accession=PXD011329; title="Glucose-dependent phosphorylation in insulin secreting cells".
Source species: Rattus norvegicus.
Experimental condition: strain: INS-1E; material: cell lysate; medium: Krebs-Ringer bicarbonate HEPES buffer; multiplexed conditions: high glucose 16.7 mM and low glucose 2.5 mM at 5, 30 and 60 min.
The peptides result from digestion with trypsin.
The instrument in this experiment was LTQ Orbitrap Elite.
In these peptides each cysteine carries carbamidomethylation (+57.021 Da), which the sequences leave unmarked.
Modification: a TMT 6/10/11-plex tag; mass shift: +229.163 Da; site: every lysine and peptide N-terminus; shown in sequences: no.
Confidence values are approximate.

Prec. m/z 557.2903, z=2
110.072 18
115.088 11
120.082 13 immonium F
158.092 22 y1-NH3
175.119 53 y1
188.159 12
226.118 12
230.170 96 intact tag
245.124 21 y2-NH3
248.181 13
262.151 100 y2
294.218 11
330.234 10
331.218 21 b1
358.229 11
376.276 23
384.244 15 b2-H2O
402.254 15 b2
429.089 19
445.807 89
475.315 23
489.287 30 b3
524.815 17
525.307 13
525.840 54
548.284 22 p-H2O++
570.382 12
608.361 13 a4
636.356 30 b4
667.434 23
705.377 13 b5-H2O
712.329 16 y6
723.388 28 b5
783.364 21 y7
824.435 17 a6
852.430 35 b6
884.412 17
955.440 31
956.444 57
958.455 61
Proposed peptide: TASFSESR
Reliability: very high, 99%
Chemical formula: C44[13C]4H77N12[15N]O17
Theoretical neutral mass: 1112.5665 Da
Mass error: -0.4 ppm
Share of listed intensity explained: 52%
Cleavages seen: 7 of 7
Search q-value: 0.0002
Taxon: Rattus norvegicus
Measured neutral mass: 1112.566 Da